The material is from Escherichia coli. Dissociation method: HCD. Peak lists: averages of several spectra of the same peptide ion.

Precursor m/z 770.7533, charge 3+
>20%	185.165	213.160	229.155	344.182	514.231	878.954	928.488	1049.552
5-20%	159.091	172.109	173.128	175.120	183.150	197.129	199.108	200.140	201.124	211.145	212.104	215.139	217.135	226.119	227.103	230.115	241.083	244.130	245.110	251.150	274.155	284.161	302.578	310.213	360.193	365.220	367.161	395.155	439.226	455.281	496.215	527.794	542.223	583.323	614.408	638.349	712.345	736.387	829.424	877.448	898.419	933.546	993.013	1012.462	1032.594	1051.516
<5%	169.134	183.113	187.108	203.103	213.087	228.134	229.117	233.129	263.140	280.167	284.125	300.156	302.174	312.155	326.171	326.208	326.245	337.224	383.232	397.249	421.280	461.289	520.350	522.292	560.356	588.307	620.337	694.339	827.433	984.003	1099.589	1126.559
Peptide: LVLEVVDAGIEEWGADRIGIR
Est. probability: 0.70
Other contenders: LVLEVVN[Deamidated]AGIEEWGADRIGIR (0.20)
Peak identities (best match):
159.09 immonium W
175.12 y1
185.17 a2
213.16 b2
300.16 internal GIE
326.25 b3
365.22 y6²⁺
522.29 y9²⁺
614.41 y5
736.39 y13²⁺
829.42 y15²⁺
878.95 y16²⁺
928.49 y17²⁺
984.00 y18-H2O²⁺
993.01 y18²⁺
1049.55 y19²⁺